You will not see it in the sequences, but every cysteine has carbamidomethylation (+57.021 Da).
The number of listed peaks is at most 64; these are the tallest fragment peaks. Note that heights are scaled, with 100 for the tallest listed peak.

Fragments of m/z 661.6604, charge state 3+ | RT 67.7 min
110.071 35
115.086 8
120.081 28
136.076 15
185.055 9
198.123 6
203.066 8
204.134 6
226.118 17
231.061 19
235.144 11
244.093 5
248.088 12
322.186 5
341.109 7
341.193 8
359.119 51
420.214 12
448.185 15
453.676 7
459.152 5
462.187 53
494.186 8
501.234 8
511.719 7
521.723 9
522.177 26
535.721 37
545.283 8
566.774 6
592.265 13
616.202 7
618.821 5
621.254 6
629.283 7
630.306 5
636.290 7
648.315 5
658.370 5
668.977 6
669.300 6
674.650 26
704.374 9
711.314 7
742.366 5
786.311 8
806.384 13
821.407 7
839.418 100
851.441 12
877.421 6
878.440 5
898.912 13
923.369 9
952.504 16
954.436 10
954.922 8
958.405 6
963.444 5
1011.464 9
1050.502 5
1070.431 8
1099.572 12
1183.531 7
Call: AHLPLDGFPSAAGTEALCR (85%); alternatively something unlisted (15%)
Calculated monoisotopic mass: 1981.9680 Da
Precursor error: -4.3 ppm
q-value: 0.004
Taxon: Rattus norvegicus
Observed mass: 1981.959 Da
Matched peaks:
mz,ion
648.315,y5
806.384,y7
877.421,y8
566.774,y11 2+
322.186,b3
704.374,b7
851.441,b8
630.306,y5-H2O
110.071,imm H
120.081,imm F

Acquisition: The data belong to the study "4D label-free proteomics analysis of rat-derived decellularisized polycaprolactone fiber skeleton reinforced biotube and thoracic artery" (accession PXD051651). Species: Rattus norvegicus. Sample conditions: material: decellularized polycaprolactone fiber reinforced biotube. Protease: trypsin. Tandem mass spectra were obtained on Orbitrap Fusion by means of HCD fragmentation.